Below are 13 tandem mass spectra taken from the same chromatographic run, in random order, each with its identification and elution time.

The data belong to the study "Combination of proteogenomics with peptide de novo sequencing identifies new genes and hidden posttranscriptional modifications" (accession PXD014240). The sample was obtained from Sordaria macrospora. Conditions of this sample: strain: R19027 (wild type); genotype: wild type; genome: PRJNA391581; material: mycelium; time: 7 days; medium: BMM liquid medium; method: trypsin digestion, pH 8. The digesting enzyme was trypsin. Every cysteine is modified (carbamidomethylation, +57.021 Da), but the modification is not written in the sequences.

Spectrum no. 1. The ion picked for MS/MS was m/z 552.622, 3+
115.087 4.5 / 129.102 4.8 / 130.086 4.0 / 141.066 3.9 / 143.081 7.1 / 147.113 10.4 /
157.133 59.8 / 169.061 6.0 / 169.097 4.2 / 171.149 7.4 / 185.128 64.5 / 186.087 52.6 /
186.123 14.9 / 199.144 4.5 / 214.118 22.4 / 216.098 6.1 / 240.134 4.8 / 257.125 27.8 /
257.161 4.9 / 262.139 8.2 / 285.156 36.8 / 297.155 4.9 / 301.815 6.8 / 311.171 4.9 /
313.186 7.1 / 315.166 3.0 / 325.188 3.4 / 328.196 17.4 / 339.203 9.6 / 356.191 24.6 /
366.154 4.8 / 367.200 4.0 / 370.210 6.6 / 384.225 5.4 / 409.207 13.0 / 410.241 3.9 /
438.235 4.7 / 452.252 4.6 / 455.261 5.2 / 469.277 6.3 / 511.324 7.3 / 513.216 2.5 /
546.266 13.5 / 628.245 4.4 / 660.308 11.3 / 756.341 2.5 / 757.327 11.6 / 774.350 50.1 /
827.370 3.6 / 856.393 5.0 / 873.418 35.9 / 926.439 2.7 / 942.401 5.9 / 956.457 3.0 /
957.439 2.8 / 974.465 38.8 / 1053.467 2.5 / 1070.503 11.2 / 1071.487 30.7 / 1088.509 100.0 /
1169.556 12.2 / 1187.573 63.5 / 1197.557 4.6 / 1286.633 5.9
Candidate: IAANVVNTVNNHFDK
Estimated confidence: 99%
Marked peaks: 115.087 is int AA-28 | 129.102 is y1-18 | 130.086 is y1-17 | 143.081 is int AA | 147.113 is y1 | 157.133 is a2 | 171.149 is int VV-28 | 185.128 is b2 | 186.087 is int AN | 186.123 is int NV-28 | 199.144 is int VV | 214.118 is int NV | 216.098 is int NT | 257.125 is int AAN | 262.139 is y2 | 285.156 is int ANV | 297.155 is int VNT-18 | 313.186 is int NVV | 315.166 is int VNT | 356.191 is int AANV | 366.154 is int NNH | 370.210 is b4 | 384.225 is int ANVV | 409.207 is y3 | 452.252 is b5-17 | 469.277 is b5 | 513.216 is int NNHF | 546.266 is y4 | 660.308 is y5 | 756.341 is y6-18 | 757.327 is y6-17 | 774.350 is y6 | 856.393 is y7-17 | 873.418 is y7 | 956.457 is y8-18 | 957.439 is y8-17 | 974.465 is y8 | 1070.503 is y9-18 | 1071.487 is y9-17 | 1088.509 is y9 | 1187.573 is y10
RT (min): 34.2

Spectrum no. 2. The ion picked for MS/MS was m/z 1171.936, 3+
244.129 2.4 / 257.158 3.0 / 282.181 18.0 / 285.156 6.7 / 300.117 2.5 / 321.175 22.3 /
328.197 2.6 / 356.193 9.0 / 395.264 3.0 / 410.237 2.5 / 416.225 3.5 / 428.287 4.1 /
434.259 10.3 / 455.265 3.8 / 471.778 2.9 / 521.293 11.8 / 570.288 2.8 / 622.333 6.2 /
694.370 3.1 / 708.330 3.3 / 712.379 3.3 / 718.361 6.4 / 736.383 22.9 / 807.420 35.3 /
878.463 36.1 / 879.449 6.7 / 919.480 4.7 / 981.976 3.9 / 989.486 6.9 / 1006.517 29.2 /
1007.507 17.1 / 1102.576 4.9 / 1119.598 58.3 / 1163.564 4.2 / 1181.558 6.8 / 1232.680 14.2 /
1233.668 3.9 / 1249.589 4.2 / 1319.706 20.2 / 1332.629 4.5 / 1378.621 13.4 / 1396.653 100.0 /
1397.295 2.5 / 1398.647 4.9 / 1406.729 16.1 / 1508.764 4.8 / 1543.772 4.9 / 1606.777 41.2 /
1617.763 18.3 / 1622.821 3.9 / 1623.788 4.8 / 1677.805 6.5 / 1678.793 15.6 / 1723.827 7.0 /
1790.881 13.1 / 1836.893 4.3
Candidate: AAAAAVDVLHDM[Oxidation]SQPIALTDTSSLLQAANTSLSSK
Estimated confidence: 90%
Marked peaks: 257.158 is a4 | 282.181 is int PIA | 285.156 is b4 | 321.175 is y3 | 328.197 is a5 | 356.193 is b5 | 395.264 is int PIAL | 410.237 is int QPIA | 434.259 is y4 | 455.265 is b6 | 521.293 is y5 | 570.288 is b7 | 622.333 is y6 | 736.383 is y7 | 807.420 is y8 | 878.463 is y9 | 989.486 is y10-17 | 1006.517 is y10 | 1102.576 is y11-17 | 1119.598 is y11 | 1163.564 is b12-18 | 1181.558 is b12 | 1232.680 is y12 | 1319.706 is y13 | 1378.621 is b14-18 | 1396.653 is b14 | 1406.729 is y14 | 1606.777 is b16 | 1622.821 is y16 | 1677.805 is b17
RT (min): 84.0

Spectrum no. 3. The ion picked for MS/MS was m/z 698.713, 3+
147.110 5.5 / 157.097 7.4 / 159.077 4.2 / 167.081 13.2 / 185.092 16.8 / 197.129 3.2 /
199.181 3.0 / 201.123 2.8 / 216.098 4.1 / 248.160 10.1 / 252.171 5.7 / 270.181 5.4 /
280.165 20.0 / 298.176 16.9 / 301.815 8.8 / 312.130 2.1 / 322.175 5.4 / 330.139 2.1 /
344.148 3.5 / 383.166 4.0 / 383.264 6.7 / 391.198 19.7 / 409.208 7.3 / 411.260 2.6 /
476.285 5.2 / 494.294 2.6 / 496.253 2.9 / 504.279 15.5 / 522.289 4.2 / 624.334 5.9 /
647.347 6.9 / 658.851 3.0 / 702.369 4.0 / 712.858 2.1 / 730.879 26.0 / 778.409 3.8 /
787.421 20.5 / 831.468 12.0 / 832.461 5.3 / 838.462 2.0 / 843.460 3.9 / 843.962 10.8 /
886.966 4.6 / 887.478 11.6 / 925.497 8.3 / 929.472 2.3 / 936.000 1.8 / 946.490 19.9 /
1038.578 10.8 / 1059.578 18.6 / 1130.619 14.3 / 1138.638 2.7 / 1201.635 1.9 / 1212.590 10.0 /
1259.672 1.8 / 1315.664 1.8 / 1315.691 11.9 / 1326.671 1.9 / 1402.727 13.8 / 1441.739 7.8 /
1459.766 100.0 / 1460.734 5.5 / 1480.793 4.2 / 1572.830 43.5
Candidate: [Gln->pyro-Glu]-QIPSLIGSGGAALDALRNETK
Estimated confidence: 99%
Marked peaks: 147.110 is y1 | 157.097 is int PS-28 | 167.081 is int PS-18 | 185.092 is int PS | 197.129 is a2 | 201.123 is int SL | 248.160 is y2 | 280.165 is int IPS-18 | 298.176 is int IPS | 322.175 is b3 | 391.198 is b4-18 | 409.208 is b4 | 411.260 is int IPSL | 494.294 is a5 | 504.279 is b5-18 | 522.289 is b5 | 647.347 is y5 | 778.409 is y16-17^2+ | 831.468 is y7 | 843.460 is y17^2+ | 886.966 is y18^2+ | 929.472 is y8-17 | 946.490 is y8 | 1059.578 is y9 | 1130.619 is y10 | 1201.635 is y11 | 1315.691 is y13 | 1402.727 is y14 | 1441.739 is y15-18 | 1459.766 is y15 | 1572.830 is y16
RT (min): 87.6

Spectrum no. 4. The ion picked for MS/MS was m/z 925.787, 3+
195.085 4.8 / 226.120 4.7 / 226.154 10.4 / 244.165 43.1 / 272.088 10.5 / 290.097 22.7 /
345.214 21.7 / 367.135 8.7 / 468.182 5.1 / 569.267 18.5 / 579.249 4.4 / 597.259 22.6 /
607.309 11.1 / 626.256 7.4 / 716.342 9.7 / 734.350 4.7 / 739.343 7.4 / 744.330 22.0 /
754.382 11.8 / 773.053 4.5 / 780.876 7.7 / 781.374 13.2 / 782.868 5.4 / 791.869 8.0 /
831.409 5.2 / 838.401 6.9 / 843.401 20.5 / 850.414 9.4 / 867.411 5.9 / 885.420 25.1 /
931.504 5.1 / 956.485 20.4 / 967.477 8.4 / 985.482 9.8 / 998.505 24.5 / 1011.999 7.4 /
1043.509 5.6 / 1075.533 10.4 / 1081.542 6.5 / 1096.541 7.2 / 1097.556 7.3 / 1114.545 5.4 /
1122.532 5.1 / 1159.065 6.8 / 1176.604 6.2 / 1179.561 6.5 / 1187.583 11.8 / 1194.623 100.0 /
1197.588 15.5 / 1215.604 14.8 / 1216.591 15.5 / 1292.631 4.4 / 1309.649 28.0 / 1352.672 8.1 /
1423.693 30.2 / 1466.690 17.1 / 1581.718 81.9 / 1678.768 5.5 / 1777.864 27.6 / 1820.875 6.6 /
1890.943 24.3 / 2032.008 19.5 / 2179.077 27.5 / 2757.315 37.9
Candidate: SSDLGHFVLSATHNDPVIMFFDTPK
Estimated confidence: 99%
Marked peaks: 226.154 is y2-18 | 244.165 is y2 | 272.088 is b3-18 | 290.097 is b3 | 345.214 is y3 | 367.135 is int HND | 468.182 is int THND | 569.267 is a6 | 579.249 is b6-18 | 597.259 is b6 | 607.309 is y5 | 744.330 is b7 | 754.382 is y6 | 780.876 is y13^2+ | 781.374 is y13^2+ isotope | 782.868 is b15-17^2+ | 831.409 is y14^2+ | 843.401 is b8 | 867.411 is y7-18 | 885.420 is y7 | 956.485 is b9 | 998.505 is y8 | 1043.509 is b10 | 1081.542 is y19-17^2+ | 1096.541 is b11-18 | 1097.556 is y9 | 1114.545 is b11 | 1176.604 is y10-18 | 1194.623 is y10 | 1197.588 is b12-18 | 1215.604 is b12 | 1292.631 is y11-17 | 1309.649 is y11 | 1352.672 is b13 | 1423.693 is y12 | 1466.690 is b14 | 1581.718 is b15 | 1678.768 is b16 | 1777.864 is b17 | 1890.943 is b18 | 2032.008 is y18 | 2179.077 is y19
RT (min): 87.1

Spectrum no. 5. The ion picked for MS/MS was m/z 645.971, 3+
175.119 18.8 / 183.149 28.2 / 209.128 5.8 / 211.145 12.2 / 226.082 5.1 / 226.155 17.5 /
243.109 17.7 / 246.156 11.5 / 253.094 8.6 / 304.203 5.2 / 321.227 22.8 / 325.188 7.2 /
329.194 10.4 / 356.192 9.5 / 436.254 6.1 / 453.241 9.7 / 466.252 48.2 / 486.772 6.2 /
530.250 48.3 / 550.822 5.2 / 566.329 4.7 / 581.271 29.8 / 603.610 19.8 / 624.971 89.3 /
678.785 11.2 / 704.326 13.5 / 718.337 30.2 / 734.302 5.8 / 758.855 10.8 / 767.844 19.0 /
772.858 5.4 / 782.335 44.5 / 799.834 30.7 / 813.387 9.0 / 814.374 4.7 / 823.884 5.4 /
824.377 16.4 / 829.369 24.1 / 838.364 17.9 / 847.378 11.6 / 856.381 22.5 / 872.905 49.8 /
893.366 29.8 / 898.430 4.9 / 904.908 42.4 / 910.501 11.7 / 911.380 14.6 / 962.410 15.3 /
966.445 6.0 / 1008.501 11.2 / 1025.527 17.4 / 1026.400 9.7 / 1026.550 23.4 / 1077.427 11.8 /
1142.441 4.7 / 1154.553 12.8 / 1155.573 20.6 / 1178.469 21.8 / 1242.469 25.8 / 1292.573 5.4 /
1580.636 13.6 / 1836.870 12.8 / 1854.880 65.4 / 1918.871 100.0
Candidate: KPLNQLTDDEHDHM[Oxidation]AR
Estimated confidence: 99%
Marked peaks: 175.119 is y1 | 209.128 is b2-17 | 226.155 is b2 | 246.156 is y2 | 321.227 is b3-18 | 325.188 is int PLN | 329.194 is y3-64 | 356.192 is int LNQ | 436.254 is b4-17 | 466.252 is y4-64 | 530.250 is y4 | 566.329 is int PLNQL | 718.337 is y6-64 | 782.335 is y6 | 847.378 is y7-64 | 893.366 is y7-18 | 910.501 is b8 | 911.380 is y7 | 962.410 is y8-64 | 1008.501 is b9-17 | 1025.527 is b9 | 1026.400 is y8 | 1077.427 is y9-64 | 1242.469 is y10 | 1580.636 is y13-17
RT (min): 7.0

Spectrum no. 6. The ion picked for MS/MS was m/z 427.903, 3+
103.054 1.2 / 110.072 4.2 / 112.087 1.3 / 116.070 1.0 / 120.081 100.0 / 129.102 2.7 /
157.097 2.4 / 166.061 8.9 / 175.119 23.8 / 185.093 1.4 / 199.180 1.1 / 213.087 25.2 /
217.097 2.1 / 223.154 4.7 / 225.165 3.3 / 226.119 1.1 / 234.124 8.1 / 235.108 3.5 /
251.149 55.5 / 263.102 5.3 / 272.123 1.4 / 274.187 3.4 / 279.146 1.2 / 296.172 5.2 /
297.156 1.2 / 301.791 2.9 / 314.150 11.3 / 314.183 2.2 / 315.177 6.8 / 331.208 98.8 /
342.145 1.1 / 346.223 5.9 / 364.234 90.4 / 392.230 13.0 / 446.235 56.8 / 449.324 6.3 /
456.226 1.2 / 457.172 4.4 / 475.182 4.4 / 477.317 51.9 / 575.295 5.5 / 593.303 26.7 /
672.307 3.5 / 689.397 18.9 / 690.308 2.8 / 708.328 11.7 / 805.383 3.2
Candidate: IHILPDFDGVR
Estimated confidence: 99%
Marked peaks: 110.072 is immonium H | 112.087 is immonium R-17 | 120.081 is immonium F | 129.102 is int GV-28 | 157.097 is int GV | 175.119 is y1 | 185.093 is int PD-28 | 213.087 is int PD | 223.154 is a2 | 235.108 is int DF-28 | 251.149 is b2 | 263.102 is int DF | 272.123 is int DGV | 274.187 is y2 | 297.156 is y5^2+ | 314.183 is y3-17 | 331.208 is y3 | 346.223 is b3-18 | 364.234 is b3 | 446.235 is y4 | 449.324 is a4 | 475.182 is int PDFD | 477.317 is b4 | 575.295 is y5-18 | 593.303 is y5 | 689.397 is b6 | 708.328 is y6 | 805.383 is y7
RT (min): 54.8

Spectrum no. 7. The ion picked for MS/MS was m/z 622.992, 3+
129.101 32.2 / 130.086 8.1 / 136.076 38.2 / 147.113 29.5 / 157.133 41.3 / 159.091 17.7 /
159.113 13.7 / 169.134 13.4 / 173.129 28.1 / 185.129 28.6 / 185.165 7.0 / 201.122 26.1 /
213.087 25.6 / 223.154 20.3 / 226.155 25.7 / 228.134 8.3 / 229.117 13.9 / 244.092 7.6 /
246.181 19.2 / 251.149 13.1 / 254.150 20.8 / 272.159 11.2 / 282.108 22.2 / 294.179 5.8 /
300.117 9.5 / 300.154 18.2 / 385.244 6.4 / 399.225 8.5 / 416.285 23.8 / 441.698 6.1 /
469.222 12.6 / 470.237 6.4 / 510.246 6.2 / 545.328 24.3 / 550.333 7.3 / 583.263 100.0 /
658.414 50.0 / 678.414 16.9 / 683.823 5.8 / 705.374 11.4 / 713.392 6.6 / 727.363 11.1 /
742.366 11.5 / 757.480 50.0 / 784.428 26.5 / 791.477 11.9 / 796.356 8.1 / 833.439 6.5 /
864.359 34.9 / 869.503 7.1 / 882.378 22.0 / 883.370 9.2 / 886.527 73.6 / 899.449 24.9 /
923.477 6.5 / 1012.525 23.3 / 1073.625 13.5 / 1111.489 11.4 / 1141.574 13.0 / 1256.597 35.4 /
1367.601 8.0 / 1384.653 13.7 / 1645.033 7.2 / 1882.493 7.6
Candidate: HIAM[Oxidation]NPDSVEVLEGLVK
Estimated confidence: 99%
Marked peaks: 129.101 is y1-18 | 130.086 is y1-17 | 147.113 is y1 | 157.133 is int IA-28 | 185.129 is int IA | 201.122 is int VE-28 | 213.087 is int PD | 223.154 is a2 | 229.117 is int VE | 246.181 is y2 | 251.149 is b2 | 282.108 is int PDS-18 | 300.117 is int PDS | 300.154 is int LEG | 399.225 is int VLEG | 416.285 is y4 | 441.698 is b8^2+ | 469.222 is b4 | 545.328 is y5 | 583.263 is b5 | 658.414 is y6 | 757.480 is y7 | 864.359 is b8-18 | 869.503 is y8-17 | 882.378 is b8 | 886.527 is y8
RT (min): 62.1

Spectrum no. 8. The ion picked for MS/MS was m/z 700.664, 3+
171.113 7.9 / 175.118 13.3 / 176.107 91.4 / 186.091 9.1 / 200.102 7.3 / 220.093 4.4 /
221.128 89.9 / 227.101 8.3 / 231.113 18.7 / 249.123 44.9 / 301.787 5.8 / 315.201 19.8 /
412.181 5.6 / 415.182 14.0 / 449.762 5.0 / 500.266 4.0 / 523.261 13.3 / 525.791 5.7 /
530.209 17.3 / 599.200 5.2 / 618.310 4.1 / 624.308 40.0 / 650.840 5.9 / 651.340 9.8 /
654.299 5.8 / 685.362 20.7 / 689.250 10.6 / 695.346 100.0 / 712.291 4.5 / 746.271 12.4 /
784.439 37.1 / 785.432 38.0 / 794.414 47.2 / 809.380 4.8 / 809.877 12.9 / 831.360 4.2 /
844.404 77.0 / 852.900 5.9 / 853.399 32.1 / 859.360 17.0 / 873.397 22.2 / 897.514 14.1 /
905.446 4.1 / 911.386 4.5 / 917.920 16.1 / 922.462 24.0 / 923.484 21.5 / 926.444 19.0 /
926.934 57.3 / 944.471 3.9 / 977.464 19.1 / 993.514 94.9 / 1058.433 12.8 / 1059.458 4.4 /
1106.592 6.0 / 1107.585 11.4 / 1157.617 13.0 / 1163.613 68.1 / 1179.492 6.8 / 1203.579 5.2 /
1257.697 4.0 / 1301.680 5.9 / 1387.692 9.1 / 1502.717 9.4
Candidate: FTFSDDSHGIAQVATNYAR
Estimated confidence: 99%
Marked peaks: 171.113 is int GI | 175.118 is y1 | 200.102 is int AQ | 221.128 is a2 | 231.113 is b2-18 | 249.123 is b2 | 523.261 is y4 | 624.308 is y5 | 650.840 is y12^2+ | 695.346 is y6 | 794.414 is y7 | 809.380 is y15^2+ | 852.900 is y16^2+ | 905.446 is y8-17 | 917.920 is y17-17^2+ | 993.514 is y9 | 1106.592 is y10 | 1163.613 is y11 | 1387.692 is y13 | 1502.717 is y14
RT (min): 55.0

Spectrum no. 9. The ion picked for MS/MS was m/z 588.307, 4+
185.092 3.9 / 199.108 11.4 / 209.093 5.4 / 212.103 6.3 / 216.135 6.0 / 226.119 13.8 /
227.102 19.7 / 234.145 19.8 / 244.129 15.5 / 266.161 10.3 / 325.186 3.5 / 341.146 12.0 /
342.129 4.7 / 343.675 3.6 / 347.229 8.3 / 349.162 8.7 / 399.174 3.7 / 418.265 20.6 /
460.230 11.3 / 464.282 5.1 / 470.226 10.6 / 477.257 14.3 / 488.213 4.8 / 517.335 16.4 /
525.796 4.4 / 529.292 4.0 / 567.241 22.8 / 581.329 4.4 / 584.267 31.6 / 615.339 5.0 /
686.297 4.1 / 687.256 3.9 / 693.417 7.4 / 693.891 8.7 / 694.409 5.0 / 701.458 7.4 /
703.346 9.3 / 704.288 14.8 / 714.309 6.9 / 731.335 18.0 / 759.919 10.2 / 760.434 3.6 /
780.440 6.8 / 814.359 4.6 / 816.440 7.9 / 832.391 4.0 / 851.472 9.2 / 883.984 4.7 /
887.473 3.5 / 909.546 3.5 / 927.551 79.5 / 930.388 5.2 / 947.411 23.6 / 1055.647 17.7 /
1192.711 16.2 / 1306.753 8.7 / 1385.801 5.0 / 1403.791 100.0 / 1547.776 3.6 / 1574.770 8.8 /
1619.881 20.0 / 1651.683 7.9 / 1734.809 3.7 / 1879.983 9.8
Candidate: KDPENFTDPNHKPEIAVALSK
Estimated confidence: 99%
Marked peaks: 212.103 is int PN | 216.135 is a2 | 226.119 is b2-18 | 227.102 is b2-17 | 234.145 is y2 | 244.129 is b2 | 266.161 is int HK | 341.146 is int PEN | 342.129 is int DPE | 347.229 is y3 | 349.162 is int PNH | 418.265 is y4 | 464.282 is y9^2+ | 470.226 is b4 | 477.257 is int PNHK | 488.213 is int PENF | 517.335 is y5 | 567.241 is b5-17 | 581.329 is int PEIAVA | 584.267 is b5 | 693.891 is y13-17^2+ | 701.458 is y7 | 703.346 is a6 | 704.288 is int PENFTD | 714.309 is b6-17 | 731.335 is b6 | 759.919 is y14^2+ | 832.391 is b7 | 883.984 is y16^2+ | 909.546 is y9-18 | 927.551 is y9 | 930.388 is b8-17 | 947.411 is b8 | 1055.647 is y10 | 1192.711 is y11 | 1306.753 is y12 | 1385.801 is y13-18 | 1403.791 is y13 | 1619.881 is y15
RT (min): 36.2

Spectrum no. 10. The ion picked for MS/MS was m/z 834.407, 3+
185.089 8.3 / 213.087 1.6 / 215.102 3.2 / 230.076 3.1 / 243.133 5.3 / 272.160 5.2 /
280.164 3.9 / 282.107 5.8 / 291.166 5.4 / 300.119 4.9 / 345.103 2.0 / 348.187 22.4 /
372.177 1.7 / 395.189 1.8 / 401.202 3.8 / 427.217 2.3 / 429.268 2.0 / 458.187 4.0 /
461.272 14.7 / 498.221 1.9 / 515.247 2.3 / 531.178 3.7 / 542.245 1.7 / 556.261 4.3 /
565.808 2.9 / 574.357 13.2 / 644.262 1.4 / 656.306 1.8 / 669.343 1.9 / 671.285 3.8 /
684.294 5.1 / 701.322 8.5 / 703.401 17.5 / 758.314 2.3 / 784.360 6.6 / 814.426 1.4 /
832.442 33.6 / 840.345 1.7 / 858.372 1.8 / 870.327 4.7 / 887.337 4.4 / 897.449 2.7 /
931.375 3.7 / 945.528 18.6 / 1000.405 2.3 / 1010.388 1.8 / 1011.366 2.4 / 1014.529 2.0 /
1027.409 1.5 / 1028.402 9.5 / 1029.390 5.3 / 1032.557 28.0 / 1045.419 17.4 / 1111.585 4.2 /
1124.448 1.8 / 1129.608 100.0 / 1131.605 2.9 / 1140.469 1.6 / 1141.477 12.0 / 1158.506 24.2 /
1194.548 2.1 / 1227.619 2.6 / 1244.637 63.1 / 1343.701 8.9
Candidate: SAIENWDDNLVDPSLEELLGGSK
Estimated confidence: 99%
Marked peaks: 213.087 is int DP | 215.102 is int VD | 230.076 is int DN | 243.133 is int IE | 272.160 is b3 | 282.107 is int DPS-18 | 291.166 is y3 | 300.119 is int DPS | 345.103 is int DDN | 348.187 is y4 | 372.177 is int LEE | 401.202 is b4 | 427.217 is int PSLE | 458.187 is int DDNL | 461.272 is y5 | 498.221 is b5-17 | 515.247 is b5 | 556.261 is int PSLEE | 574.357 is y6 | 669.343 is int PSLEEL | 684.294 is b6-17 | 701.322 is b6 | 703.401 is y7 | 814.426 is y8-18 | 832.442 is y8 | 931.375 is b8 | 945.528 is y9 | 1027.409 is b9-18 | 1028.402 is b9-17 | 1032.557 is y10 | 1045.419 is b9 | 1129.608 is y11 | 1141.477 is b10-17 | 1158.506 is b10 | 1227.619 is y12-17 | 1244.637 is y12 | 1343.701 is y13
RT (min): 99.9

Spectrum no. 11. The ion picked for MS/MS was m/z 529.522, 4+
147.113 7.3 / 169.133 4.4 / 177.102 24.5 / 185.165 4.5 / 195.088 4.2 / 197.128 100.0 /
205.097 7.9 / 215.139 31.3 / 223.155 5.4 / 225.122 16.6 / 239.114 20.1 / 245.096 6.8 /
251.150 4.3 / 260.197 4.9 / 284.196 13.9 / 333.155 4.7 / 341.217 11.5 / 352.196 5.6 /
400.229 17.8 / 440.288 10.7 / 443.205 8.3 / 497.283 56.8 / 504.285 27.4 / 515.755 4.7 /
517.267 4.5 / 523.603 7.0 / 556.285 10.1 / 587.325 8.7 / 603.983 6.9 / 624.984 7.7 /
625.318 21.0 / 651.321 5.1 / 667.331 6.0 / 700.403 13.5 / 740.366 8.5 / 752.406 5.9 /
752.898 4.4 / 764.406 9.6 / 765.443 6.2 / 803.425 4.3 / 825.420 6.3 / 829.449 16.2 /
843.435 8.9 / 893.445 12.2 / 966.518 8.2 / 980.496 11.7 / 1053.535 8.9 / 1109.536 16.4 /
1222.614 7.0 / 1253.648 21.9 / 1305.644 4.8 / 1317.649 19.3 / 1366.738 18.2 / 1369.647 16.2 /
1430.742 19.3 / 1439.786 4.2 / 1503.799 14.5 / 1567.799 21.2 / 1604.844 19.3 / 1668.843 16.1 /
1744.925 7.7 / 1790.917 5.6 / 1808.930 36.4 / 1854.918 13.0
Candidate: EIGFTHISLSHELM[Oxidation]PM[Oxidation]IK
Estimated confidence: 99%
Marked peaks: 147.113 is y1 | 215.139 is a2 | 225.122 is b2-18 | 260.197 is y2 | 352.196 is int THI | 440.288 is y4-64 | 443.205 is int GFTH | 504.285 is y4 | 515.755 is y8^2+ | 587.325 is y5-64 | 624.984 is y16^3+ | 651.321 is y5 | 700.403 is y6-64 | 764.406 is y6 | 829.449 is y7-64 | 893.445 is y7 | 1053.535 is y9-64 | 1222.614 is b11 | 1253.648 is y11-64 | 1317.649 is y11 | 1366.738 is y12-64 | 1430.742 is y12 | 1503.799 is y13-64 | 1567.799 is y13 | 1604.844 is y14-64 | 1668.843 is y14 | 1808.930 is y16-64 | 1854.918 is y16-18
RT (min): 58.7

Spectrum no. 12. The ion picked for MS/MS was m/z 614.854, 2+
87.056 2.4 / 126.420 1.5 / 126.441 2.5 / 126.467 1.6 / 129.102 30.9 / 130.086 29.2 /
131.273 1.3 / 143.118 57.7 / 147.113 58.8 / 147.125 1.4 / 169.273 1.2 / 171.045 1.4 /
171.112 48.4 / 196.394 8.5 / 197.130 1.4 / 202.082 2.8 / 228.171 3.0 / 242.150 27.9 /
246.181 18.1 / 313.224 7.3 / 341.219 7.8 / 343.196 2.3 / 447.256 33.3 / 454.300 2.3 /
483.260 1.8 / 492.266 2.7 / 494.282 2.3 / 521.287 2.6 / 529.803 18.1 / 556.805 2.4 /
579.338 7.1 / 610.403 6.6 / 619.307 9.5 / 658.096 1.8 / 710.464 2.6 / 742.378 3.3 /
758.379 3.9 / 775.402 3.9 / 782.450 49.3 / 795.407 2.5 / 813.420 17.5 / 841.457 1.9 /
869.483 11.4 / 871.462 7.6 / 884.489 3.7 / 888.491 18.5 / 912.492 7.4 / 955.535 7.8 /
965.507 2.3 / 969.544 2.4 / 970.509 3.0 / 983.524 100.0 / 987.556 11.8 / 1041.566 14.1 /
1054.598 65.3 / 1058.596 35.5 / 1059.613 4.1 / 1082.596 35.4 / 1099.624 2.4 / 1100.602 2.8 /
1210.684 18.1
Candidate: AVAVLRGDSNVK
Estimated confidence: 99%
Marked peaks: 87.056 is immonium N | 129.102 is y1-18 | 130.086 is y1-17 | 143.118 is a2 | 147.113 is y1 | 171.112 is b2 | 202.082 is int SN | 228.171 is y2-18 | 242.150 is b3 | 246.181 is y2 | 313.224 is a4 | 341.219 is b4 | 343.196 is y3-17 | 447.256 is y4 | 454.300 is b5 | 483.260 is b10-18^2+ | 492.266 is b10^2+ | 494.282 is y9^2+ | 521.287 is y10-17^2+ | 529.803 is y10^2+ | 579.338 is y11^2+ | 610.403 is b6 | 619.307 is y6 | 758.379 is y7-17 | 775.402 is y7 | 782.450 is b8 | 869.483 is b9 | 871.462 is y8-17 | 888.491 is y8 | 955.535 is a10 | 965.507 is b10-18 | 969.544 is y9-18 | 983.524 is b10 | 987.556 is y9 | 1041.566 is y10-17 | 1054.598 is a11 | 1058.596 is y10 | 1082.596 is b11
RT (min): 12.8

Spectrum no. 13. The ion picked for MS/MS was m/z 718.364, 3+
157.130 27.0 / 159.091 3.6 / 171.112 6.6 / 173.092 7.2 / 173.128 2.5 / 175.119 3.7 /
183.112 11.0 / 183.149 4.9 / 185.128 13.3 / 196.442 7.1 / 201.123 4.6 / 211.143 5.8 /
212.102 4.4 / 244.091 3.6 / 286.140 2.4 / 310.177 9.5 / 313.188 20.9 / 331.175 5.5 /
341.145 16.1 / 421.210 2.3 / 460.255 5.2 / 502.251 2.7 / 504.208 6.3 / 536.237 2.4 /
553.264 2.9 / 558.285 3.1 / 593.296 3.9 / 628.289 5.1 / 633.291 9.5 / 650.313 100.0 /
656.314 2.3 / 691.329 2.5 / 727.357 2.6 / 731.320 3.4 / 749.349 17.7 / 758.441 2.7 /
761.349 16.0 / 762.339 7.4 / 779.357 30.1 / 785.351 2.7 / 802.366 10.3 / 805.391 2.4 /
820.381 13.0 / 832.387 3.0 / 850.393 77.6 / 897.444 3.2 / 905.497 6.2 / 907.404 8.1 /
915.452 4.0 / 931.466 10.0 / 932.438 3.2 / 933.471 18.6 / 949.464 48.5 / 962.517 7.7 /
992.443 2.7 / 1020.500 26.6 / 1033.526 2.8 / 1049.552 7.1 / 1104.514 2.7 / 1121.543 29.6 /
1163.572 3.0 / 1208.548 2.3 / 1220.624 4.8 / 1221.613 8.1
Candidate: AIQFSTDGIVTAVAEPNEYK
Estimated confidence: 99%
Marked peaks: 171.112 is int GI | 173.092 is int TA | 173.128 is int VT-28 | 183.112 is int VT-18 | 185.128 is b2 | 201.123 is int VT | 212.102 is int PN | 244.091 is int NE | 286.140 is int DGI | 310.177 is y2 | 313.188 is b3 | 341.145 is int EPN | 421.210 is y3-18 | 460.255 is b4 | 504.208 is int PNEY | 536.237 is y4-17 | 553.264 is y4 | 633.291 is y5-17 | 650.313 is y5 | 761.349 is y6-18 | 762.339 is y6-17 | 779.357 is y6 | 802.366 is b8-18 | 820.381 is b8 | 832.387 is y7-18 | 850.393 is y7 | 915.452 is b9-18 | 931.466 is y8-18 | 932.438 is y8-17 | 933.471 is b9 | 949.464 is y8 | 1020.500 is y9 | 1104.514 is y10-17 | 1121.543 is y10 | 1220.624 is y11
RT (min): 71.5